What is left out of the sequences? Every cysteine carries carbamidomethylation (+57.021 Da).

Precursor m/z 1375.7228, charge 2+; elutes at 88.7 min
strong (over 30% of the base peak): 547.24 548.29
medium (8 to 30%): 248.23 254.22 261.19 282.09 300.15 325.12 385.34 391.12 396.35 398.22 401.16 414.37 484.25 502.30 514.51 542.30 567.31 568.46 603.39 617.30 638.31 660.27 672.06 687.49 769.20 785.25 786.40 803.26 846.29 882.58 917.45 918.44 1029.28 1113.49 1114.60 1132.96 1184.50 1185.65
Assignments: 248.23: y2 +TK, 547.24: y5 +PSD, 660.27: y6 +I, 846.29: y8 +GQ(deam), 917.45: y9 +A, 1113.49: y11 +PV, 1184.50: y12 +A, 391.12: b4, 785.25: b8-NH3, 548.29: y5 isotope
Candidate: FAGDLGQLVAAQNPALAPVAGQ(deam)IPSDTK - 0.85
Formula: C122H196N32O40
Precursor mass error: +0.9 ppm
Cleavages seen: 8 of 27
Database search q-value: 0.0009
Precursor neutral mass: 2749.431 Da
Stretches of unproven order: F1-D4, L5-L16, P18-V19, G21-Q22, P24-D26, T27-K28

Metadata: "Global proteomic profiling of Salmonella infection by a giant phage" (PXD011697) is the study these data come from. Sample origin: Salmonella phage SPN3US. Sample conditions: material: cells; medium: M9CA medium with glucose. The proteins had been digested by trypsin. Acquired on Orbitrap Fusion Lumos. Fragment m/z values are accurate only to about 0.5.